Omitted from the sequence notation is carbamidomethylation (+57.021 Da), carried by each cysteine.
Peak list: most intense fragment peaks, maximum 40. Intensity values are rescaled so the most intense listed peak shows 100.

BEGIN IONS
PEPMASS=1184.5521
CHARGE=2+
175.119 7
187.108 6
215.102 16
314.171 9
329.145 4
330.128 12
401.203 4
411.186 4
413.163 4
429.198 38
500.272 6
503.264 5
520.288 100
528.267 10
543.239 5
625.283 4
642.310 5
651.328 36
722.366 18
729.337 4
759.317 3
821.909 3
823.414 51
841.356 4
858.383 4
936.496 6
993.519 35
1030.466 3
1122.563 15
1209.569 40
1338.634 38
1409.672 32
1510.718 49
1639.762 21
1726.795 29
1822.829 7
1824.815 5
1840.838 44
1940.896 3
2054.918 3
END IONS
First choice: VDVDVNSETAESEGITAMPTFR
Conf.: 99%
Mods: none; Elemental formula: C99H158N26O39S; Matched intensity: 91%; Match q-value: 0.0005; Protein match: Thioredoxin (NEMVEDRAFT_v1g236543, A7RQN2); Location: 54-75; Taxon: Nematostella vectensis; Neutral mass: 2367.090 Da; Order not shown by the fragments: V1-D2, E11-S12, P19-F21
Fragment ions: 520.288 [y4+] | 823.414 [y7+] | 1510.718 [y14+] | 1840.838 [y17+] | 429.198 [b4+] | 1338.634 [y12+] | 651.328 [y5+] | 993.519 [y9+] | 1409.672 [y13+] | 1726.795 [y16+] | 1639.762 [y15+] | 722.366 [y6+] | 215.102 [b2+] | 1122.563 [y10+] | 330.128 [internal DVD] | 528.267 [b5+] | 314.171 [b3+] | 175.119 [y1+] | 1822.829 [y17-H2O+] | 936.496 [y8+] | 500.272 [a5+] | 187.108 [a2+] | 503.264 [y4-NH3+] | 642.310 [b6+] | 841.356 [b8-NH3+] | 329.145 [internal DVN] | 411.186 [b4-H2O+] | 858.383 [b8+] | 401.203 [a4+] | 625.283 [b6-NH3+] | 729.337 [b7+] | 2054.918 [y19+] | 1030.466 [b10+]

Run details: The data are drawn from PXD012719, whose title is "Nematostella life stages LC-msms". Organism: Nematostella vectensis. The enzyme used for digestion was trypsin. Data were collected on Q Exactive. Peaks come from MaxQuant's processed lists, in which most multiply charged fragments are given as 1+.